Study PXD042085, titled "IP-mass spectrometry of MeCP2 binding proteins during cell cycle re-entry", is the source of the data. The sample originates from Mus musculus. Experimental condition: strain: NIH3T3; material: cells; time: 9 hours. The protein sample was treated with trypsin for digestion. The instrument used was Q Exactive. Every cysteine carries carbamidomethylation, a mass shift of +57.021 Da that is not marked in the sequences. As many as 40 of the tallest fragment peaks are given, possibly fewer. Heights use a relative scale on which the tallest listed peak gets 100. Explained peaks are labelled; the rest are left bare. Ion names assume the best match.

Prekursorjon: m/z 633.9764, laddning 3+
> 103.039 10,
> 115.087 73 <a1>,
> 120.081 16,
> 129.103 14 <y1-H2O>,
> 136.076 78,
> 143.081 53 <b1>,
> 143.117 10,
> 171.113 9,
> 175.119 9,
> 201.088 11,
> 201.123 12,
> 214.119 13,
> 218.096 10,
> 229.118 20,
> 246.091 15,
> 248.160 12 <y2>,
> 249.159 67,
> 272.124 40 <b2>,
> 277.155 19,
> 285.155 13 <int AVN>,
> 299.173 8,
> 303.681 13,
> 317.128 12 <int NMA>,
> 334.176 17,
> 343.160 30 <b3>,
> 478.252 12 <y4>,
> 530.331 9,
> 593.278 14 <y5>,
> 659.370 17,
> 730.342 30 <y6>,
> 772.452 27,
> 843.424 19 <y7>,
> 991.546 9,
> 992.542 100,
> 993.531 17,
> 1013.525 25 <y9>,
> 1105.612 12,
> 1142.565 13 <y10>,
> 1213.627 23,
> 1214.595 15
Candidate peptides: {"(+43.01)-VEAVNMAEGIIHDTETK": 0.85}
Modified residues: carbamylation on the N-terminus | Monoisotopic mass: 1898.9044 Da | Error: +1.6 ppm | From protein: Stress-70 protein, mitochondrial (Hspa9, P38647) | Observed mass: 1898.907 Da